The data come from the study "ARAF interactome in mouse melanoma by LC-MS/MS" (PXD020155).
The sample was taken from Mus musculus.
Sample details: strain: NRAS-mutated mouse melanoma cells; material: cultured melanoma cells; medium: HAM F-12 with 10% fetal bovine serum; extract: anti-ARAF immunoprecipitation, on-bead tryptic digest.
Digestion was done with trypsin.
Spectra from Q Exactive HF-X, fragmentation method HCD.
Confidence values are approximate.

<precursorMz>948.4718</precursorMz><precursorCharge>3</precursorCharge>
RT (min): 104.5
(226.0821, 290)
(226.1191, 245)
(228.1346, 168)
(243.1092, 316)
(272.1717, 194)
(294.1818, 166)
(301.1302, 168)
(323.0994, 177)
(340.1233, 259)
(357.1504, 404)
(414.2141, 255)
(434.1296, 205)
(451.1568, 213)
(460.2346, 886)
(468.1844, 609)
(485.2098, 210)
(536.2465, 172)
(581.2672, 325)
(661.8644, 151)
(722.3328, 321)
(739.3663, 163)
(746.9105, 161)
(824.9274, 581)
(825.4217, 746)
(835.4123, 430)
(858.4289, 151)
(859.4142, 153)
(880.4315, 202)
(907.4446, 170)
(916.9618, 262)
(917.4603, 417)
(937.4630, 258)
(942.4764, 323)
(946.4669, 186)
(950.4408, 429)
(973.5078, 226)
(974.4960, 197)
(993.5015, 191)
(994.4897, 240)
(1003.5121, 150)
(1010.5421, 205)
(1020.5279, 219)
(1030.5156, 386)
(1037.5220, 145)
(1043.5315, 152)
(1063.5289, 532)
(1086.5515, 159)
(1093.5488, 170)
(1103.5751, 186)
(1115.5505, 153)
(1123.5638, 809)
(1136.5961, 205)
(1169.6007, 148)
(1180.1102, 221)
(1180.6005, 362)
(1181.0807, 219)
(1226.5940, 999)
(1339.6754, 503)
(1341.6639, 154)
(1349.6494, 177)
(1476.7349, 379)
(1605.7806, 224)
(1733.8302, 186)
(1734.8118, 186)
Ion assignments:
| m/z | ion |
|---|---|
| 226.0821 | b2-NH3 |
| 228.1346 | int NI |
| 243.1092 | b2 |
| 272.1717 | y2 |
| 301.1302 | int WN |
| 340.1233 | b3-NH3 |
| 357.1504 | b3 |
| 414.2141 | int IWN |
| 460.2346 | y4 |
| 468.1844 | b4-NH3 |
| 485.2098 | b4 |
| 581.2672 | b5-NH3 |
| 722.3328 | y6 |
| 835.4123 | y7 |
| 858.4289 | y14-H2O(2+) |
| 916.9618 | y15(2+) |
| 917.4603 | y15(2+) iso1 |
| 942.4764 | precursor-H2O(3+) |
| 950.4408 | y8 |
| 973.5078 | y16(2+) |
| 993.5015 | b8-H2O |
| 994.4897 | b8-NH3 |
| 1030.5156 | y17(2+) |
| 1063.5289 | y9 |
| 1093.5488 | b9-NH3 |
| 1123.5638 | y18(2+) |
| 1180.1102 | y19(2+) |
| 1226.5940 | y10 |
| 1339.6754 | y11 |
| 1349.6494 | b11-H2O |
| 1476.7349 | y12 |
| 1605.7806 | y13 |
| 1733.8302 | y14 |
Best match: QNNQIWNIVQEHLYIDIFDGMPR
Reliability: near certain, 99%
Monoisotopic mass: 2842.3861 Da; Share of listed intensity explained: 63%; Taxon: Mus musculus; Order not fixed by the main ion series: Q1-N2, F18-D19, G20-M21, P22-R23